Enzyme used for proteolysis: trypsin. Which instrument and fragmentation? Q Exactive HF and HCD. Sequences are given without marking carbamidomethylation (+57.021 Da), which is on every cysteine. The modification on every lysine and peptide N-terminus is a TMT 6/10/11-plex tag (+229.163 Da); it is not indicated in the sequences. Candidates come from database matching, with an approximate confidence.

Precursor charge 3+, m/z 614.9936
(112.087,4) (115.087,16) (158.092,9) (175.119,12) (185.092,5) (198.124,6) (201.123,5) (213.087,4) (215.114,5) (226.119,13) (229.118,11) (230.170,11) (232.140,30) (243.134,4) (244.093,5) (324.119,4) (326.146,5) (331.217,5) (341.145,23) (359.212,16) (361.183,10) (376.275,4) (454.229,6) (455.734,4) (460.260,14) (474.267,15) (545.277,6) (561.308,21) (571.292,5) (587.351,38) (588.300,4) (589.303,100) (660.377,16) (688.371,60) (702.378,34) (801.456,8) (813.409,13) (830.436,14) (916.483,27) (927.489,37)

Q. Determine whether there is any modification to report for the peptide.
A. No, there is none to report.

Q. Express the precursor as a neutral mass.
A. Mass (neutral) 1841.959 Da, computed as (m/z − 1.00728) × 3.

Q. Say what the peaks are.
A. 175.12 = y1 +R; 232.14 = y2 +G; 361.18 = y3 +E; 474.27 = y4 +L; 587.35 = y5 +L; 702.38 = y6 +D; 830.44 = y7 +Q; 927.49 = y8 +P; 359.21 = b1 +E; 460.26 = b2 +T; 589.30 = b3 +E; 688.37 = b4 +V; 801.46 = b5 +I; 916.48 = b6 +D; 158.09 = y1-NH3; 215.11 = y2-NH3; 813.41 = y7-NH3; 455.73 = y8-NH3²⁺; 571.29 = b3-H2O; 331.22 = a1; 561.31 = a3; 660.38 = a4; 185.09 = internal DP-CO; 198.12 = internal PQ-CO; 201.12 = internal EV-CO; 213.09 = internal DP; 226.12 = internal PQ; 229.12 = internal EV; 243.13 = internal LE; 244.09 = internal QD; 341.15 = internal DPQ; 454.23 = internal IDPQ; 112.09 = R-NH3 immonium; 230.17 = intact tag

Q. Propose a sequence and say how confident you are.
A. ETEVIDPQDLLEGR (confidence 0.99)

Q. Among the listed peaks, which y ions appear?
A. y1, y2, y3, y4, y5, y6, y7 and y8.

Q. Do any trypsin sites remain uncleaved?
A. Zero.